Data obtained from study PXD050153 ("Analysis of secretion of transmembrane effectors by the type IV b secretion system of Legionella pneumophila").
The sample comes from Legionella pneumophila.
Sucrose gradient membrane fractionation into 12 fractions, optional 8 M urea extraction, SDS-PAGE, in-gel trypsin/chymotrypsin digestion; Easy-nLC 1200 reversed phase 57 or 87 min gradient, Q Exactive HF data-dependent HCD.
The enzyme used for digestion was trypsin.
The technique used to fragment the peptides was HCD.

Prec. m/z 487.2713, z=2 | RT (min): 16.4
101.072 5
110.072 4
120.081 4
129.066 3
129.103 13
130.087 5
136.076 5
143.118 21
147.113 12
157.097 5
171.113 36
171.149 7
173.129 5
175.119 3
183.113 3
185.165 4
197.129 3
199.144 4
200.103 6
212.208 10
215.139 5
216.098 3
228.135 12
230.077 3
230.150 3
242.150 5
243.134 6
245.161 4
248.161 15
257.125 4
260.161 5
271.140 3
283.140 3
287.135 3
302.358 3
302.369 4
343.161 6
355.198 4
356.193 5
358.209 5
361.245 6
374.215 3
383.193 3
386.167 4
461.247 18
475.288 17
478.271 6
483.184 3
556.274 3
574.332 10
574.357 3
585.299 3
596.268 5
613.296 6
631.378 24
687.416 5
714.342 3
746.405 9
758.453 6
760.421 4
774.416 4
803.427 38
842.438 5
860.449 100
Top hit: LGGDGVNITK
Confidence: 0.99
Mods: none
Chemical formula: C41H72N12O15
Monoisotopic mass: 972.5240 Da
Share of listed intensity explained: 66%
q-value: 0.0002
Neutral mass: 972.528 Da
Cleavage: one end was not made by the enzyme
Order not fixed by the main ion series: none
Peaks accounted for: 129.10 y1-H2O; 130.09 y1-NH3; 143.12 a2; 147.11 y1; 157.10 int. GV; 171.11 b2; 197.13 int. IT-H2O; 215.14 int. IT; 228.14 b3; 230.08 int. GGD; 230.15 y2-H2O; 248.16 y2; 271.14 int. GVN; 343.16 b4; 361.25 y3; 386.17 int. DGVN; 475.29 y4; 574.36 y5; 585.30 a7; 596.27 b7-NH3; 613.30 b7; 631.38 y6; 746.41 y7; 803.43 y8; 842.44 y9-H2O; 860.45 y9